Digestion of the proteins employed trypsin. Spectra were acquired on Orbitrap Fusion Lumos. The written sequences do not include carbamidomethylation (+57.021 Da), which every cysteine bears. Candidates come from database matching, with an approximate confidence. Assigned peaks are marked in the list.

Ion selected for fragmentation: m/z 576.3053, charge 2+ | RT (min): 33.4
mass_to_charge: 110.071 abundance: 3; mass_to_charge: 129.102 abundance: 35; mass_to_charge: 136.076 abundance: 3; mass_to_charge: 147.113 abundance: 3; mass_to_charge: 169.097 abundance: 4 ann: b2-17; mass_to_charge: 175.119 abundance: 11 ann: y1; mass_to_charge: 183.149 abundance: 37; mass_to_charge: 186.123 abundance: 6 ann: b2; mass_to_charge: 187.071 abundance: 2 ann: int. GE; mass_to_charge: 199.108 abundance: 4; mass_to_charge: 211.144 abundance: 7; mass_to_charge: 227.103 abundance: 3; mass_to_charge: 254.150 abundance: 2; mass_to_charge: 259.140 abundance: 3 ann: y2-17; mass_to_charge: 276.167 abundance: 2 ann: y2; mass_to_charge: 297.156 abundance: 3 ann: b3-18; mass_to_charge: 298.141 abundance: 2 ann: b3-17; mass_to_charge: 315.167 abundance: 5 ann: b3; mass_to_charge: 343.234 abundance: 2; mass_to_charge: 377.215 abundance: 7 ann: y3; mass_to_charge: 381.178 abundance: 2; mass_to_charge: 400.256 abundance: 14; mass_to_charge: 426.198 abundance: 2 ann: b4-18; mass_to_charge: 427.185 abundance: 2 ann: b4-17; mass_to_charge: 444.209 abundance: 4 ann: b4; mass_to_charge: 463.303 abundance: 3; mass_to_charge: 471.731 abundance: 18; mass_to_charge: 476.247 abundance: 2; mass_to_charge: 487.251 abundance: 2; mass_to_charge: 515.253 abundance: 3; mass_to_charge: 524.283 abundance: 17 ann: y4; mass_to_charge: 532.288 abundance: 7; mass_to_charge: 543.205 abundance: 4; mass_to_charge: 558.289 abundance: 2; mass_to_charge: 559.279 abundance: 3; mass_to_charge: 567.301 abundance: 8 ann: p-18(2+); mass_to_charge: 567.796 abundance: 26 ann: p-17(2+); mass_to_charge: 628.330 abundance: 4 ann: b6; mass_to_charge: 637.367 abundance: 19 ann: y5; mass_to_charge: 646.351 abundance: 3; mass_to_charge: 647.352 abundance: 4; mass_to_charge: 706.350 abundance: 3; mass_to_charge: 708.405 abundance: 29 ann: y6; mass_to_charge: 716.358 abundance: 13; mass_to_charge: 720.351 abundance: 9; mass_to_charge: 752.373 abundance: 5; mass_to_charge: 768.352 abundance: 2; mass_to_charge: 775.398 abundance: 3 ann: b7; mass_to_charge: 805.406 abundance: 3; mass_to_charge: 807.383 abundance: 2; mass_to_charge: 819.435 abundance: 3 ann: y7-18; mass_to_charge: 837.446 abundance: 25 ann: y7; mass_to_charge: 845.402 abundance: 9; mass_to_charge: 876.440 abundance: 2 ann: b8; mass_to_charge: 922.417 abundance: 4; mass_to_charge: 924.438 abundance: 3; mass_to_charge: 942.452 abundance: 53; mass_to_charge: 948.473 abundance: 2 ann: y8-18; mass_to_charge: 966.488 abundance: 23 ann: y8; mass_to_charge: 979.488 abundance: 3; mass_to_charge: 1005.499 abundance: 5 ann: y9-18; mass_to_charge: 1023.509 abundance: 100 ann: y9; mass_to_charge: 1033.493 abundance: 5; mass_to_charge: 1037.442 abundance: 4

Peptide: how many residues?
The peptide is 10 residues long.

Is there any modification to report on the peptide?
No modification to report.

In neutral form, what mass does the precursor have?
1150.596 Da, obtained as 2 × (m/z − 1.00728).

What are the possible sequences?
{"KGEEALFTTR": "99%"}

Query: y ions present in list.
y1, y2, y3, y4, y5, y6, y7, y8 and y9.

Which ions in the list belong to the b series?
b2, b3, b4, b6, b7 and b8.

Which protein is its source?
Translocation protein SEC62 (SEC62, Q99442), residues 66 to 75.